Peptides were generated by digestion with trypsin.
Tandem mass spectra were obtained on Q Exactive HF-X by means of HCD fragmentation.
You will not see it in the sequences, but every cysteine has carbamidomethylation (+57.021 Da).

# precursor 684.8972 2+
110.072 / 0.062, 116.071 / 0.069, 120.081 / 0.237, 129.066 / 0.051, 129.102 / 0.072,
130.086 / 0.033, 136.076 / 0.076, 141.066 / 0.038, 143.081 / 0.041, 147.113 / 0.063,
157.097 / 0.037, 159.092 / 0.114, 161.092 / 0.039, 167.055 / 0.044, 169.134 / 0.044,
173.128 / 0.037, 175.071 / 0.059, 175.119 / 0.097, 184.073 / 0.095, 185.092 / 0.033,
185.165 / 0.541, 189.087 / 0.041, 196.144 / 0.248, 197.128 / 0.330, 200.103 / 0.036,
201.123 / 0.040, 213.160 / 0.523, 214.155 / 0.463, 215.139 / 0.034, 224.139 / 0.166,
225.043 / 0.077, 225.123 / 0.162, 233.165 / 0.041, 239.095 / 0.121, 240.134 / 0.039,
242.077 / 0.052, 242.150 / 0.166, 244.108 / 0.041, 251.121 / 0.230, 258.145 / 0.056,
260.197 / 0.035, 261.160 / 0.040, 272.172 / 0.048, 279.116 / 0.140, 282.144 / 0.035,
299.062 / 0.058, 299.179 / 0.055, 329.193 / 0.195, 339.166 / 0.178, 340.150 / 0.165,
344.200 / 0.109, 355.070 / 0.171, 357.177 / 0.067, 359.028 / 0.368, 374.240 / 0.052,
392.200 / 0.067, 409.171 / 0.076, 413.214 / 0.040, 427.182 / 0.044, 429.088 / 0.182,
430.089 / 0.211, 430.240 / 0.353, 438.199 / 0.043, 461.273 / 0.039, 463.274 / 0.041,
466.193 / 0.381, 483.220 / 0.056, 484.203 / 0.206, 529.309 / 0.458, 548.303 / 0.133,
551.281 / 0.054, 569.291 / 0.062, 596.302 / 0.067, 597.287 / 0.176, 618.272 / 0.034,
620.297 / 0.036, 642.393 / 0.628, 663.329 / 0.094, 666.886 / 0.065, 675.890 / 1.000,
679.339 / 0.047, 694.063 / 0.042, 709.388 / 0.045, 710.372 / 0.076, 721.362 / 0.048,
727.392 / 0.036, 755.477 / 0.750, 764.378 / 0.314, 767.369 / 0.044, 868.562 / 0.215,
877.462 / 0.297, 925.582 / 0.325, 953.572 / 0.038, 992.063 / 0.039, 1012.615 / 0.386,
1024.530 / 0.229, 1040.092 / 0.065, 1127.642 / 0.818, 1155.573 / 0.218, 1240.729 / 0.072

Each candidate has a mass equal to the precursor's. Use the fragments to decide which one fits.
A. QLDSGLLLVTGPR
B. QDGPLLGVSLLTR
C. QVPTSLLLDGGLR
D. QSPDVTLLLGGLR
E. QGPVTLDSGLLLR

A - QLDSGLLLVTGPR.

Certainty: very strong
Peak labels: 173.128 -> internal-VT-CO | 175.119 -> y1 | 201.123 -> internal-VT | 214.155 -> a2 | 224.139 -> b2-H2O | 225.123 -> b2-NH3 | 240.134 -> internal-SGL-H2O | 242.150 -> b2 | 258.145 -> internal-SGL | 272.172 -> y2 | 329.193 -> y3 | 339.166 -> b3-H2O | 340.150 -> b3-NH3 | 357.177 -> b3 | 413.214 -> y4-NH3 | 427.182 -> b4-NH3 | 430.240 -> y4 | 483.220 -> b5-H2O | 484.203 -> b5-NH3 | 529.309 -> y5 | 596.302 -> b6-H2O | 597.287 -> b6-NH3 | 642.393 -> y6 | 675.890 -> p-H2O(2+) | 709.388 -> b7-H2O | 710.372 -> b7-NH3 | 727.392 -> b7 | 755.477 -> y7 | 868.562 -> y8 | 925.582 -> y9 | 1012.615 -> y10 | 1127.642 -> y11 | 1240.729 -> y12
Further peaks fit a co-eluting peptide: LVMFLTDSSNIK (2+), giving 147.113 -> y1 | 213.160 -> b2 | 260.197 -> y2 | 344.200 -> b3 | 374.240 -> y3 | 461.273 -> y4 | 548.303 -> y5 | 663.329 -> y6 | 764.378 -> y7 | 877.462 -> y8 | 1024.530 -> y9 | 1155.573 -> y10